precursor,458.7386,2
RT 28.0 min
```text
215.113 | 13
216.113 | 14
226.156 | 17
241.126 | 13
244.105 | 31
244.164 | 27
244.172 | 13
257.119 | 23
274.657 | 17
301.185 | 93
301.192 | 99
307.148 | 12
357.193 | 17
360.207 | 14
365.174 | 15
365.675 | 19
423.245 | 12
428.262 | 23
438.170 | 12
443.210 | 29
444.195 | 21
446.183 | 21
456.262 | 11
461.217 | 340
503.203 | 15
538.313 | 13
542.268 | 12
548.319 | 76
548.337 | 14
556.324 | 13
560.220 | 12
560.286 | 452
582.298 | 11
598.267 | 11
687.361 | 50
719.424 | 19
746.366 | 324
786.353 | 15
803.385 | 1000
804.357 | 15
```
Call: IGWVC[Carbamidomethyl]GPK (0.99)
PTMs: carbamidomethylation on C5
Monoisotopic mass: 915.4637 Da
Mass error: -1.1 ppm
Bonds covered: 6 of 7
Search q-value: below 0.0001
Source protein: Aminotransferase class I family protein (CCNA_02244, A0A0H3C9C3)
Protein's organism: Caulobacter vibrioides
Order taken from the database: P7-K8
Matched peaks: 803.385 y7, 560.286 y5, 461.217 y4, 746.366 y6, 301.185 y3, 443.210 y4-H2O, 244.164 y2, 428.262 a4, 446.183 int WVC[Carbamidomethyl], 444.195 y4-NH3, 226.156 y2-H2O, 357.193 b3, 786.353 y7-NH3, 503.203 int GWVC[Carbamidomethyl], 365.174 y6-NH3^2, 456.262 b4

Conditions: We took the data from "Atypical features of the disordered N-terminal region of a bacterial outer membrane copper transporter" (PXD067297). Sample source (organism): Caulobacter vibrioides NA1000. Experimental condition: strain: NA1000; medium: PYE. Enzymatic digestion was performed using trypsin. MS instrument: timsTOF Pro.